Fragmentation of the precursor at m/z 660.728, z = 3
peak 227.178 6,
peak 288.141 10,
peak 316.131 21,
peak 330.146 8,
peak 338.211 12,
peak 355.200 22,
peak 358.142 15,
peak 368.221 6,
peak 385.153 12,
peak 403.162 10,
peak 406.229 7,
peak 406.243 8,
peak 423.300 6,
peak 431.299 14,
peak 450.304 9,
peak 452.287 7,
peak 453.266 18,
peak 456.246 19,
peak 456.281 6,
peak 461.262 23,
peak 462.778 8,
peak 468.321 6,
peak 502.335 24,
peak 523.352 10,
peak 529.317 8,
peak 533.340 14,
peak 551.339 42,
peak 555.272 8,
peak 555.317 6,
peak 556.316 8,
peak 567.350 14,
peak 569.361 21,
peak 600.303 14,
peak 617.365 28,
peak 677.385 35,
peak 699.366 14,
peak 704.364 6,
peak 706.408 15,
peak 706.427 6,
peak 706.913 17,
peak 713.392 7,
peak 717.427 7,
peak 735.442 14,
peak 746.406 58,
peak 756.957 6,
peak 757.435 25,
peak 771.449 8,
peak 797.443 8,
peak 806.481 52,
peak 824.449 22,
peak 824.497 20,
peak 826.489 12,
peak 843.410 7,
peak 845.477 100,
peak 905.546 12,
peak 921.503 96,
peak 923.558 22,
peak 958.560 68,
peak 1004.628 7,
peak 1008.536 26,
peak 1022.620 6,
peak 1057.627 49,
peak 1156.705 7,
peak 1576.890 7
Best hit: QLLLTPSAVVIVEDAK(cam)VK - more likely than not; or QLLLTPSAVVIVEDAKVK(cam) - less likely
Ion assignments for the leading candidate: internal LL at 227.178, b3-NH3 at 338.211, internal PSAV at 355.200, y3 at 431.299, b4-H2O at 450.304, b4 at 468.321, y4 at 502.335, y9 2+ at 529.317, internal PSAVVI at 567.350, b5 at 569.361, y5 at 617.365, y13 2+ at 706.408, y13 2+ isotope at 706.913, b7-H2O at 735.442, y6 at 746.406, b8-H2O at 806.481, b8 at 824.497, y7 at 845.477, b9-H2O at 905.546, b9 at 923.558, y8 at 958.560, b10-H2O at 1004.628, b10 at 1022.620, y9 at 1057.627, y10 at 1156.705

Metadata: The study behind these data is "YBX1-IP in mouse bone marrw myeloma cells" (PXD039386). Sample source (organism): Mus musculus. For digestion, trypsin was used. Data were collected with CID fragmentation on Q Exactive HF.